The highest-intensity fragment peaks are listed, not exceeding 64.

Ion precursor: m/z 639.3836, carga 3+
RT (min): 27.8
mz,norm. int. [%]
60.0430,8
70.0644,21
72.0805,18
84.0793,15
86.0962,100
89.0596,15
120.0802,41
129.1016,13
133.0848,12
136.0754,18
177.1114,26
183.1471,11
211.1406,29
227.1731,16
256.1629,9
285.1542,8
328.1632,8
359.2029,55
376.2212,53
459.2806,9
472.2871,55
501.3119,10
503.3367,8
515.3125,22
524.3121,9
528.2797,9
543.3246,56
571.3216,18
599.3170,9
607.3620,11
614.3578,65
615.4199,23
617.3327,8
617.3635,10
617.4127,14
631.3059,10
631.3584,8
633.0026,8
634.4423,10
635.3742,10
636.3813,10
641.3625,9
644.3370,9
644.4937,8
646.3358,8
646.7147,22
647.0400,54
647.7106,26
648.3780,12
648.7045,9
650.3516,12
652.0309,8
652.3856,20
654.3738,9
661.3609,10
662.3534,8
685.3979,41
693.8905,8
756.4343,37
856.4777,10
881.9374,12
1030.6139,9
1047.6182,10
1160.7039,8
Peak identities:
ion	m/z
y(3)	359.2029
y(4)	472.2871
y(5)	543.3246
y(6)	614.3578
y(7)	685.3979
y(8)	756.4343
b(2)	227.1731
b(5)	615.4199
b(9)	1047.6182
b(9)(2+)	524.3121
b(10)	1160.7039
b(9)-H2O(2+)	515.3125
b(11)-H2O(2+)	607.3620
int LAA	256.1629
int AAAA	285.1542
imm S	60.0430
imm P	70.0644
imm K-NH3	84.0793
imm L/I	86.0962
imm F	120.0802
Possible identities:
- ILKFLPTFSLAAAALPSR (99%)
PTMs: none
Elemental formula: C92H150N22O22
Theoretical neutral mass: 1915.1295 Da
Share of listed intensity explained: 50%
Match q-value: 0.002
Neutral mass: 1915.129 Da
Stretches of unproven order: K3-L5, P6-S9, P16-R18

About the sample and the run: Cleavage enzyme: trypsin. Ions fragmented via CID.